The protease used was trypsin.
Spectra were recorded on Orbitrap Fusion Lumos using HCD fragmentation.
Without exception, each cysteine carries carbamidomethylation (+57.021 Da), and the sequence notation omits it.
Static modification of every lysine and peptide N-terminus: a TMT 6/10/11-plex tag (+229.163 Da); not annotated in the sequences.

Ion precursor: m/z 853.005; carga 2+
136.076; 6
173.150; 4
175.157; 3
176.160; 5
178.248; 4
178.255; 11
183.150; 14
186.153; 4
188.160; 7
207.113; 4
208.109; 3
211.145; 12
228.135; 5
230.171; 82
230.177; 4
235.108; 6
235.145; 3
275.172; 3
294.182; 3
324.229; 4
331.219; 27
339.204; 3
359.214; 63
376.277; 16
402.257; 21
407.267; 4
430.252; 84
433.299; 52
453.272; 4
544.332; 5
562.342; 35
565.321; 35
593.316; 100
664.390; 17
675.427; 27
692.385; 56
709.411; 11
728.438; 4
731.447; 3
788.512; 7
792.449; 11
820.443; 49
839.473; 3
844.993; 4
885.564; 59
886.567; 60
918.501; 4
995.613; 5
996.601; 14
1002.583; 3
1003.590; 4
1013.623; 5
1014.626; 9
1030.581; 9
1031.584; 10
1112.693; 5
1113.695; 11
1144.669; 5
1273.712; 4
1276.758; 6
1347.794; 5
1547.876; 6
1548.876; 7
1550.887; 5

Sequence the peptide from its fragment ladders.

The precursor appears at m/z 853.005 with charge 2+; its neutral mass is 1703.995 Da.

y ladder (C-terminus first), start = water + proton (19.018):
y1 376.277: +357.259 = K(+229.16)
y2 433.299: +57.022 = G
y3 562.342: +129.043 = E
y4 675.427: +113.085 = L/I
y5 788.512: +113.085 = L/I
y6 885.564: +97.052 = P
y7 1013.623: +128.059 = Q
y8 1112.693: +99.070 = V
What remains between the final y ion and the whole peptide (MH+)? 592.31 = residues left unassigned

With a proton (1.007) as the starting point, the b ladder from the N-terminus reads:
b1 359.214: +358.207 = E with the terminal +229.16
b2 430.252: +71.038 = A
b3 593.316: +163.064 = Y
b4 692.385: +99.069 = V
b5 820.443: +128.058 = Q
b7 1030.581: +210.138 = a gap (could be L/I + P, in either order)

Peptide match EAYVQPIIEGK; calc. mass 1703.986 Da. These steps cannot tell L from I.

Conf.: 99%
Annotated peaks:
y(1)	376.277
y(2)	433.299
y(3)	562.342
y(4)	675.427
y(5)	788.512
y(6)	885.564
y(7)	1013.623
y(8)	1112.693
b(1)	359.214
b(2)	430.252
b(3)	593.316
b(4)	692.385
b(5)	820.443
b(7)	1030.581
y(3)-H2O	544.332
y(7)-H2O	995.613
y(7)-NH3	996.601
a(1)	331.219
a(2)	402.257
a(3)	565.321
a(4)	664.390
a(5)	792.449
a(7)	1002.583
internal PI-CO	183.150
internal AY-CO	207.113
internal PI	211.145
internal VQ	228.135
internal AY	235.108
internal PII	324.229
internal QPI	339.204
internal PIIE	453.272
imm. Y	136.076
tag ion	230.171
y(6) 13C	886.567
b(7) 13C	1031.584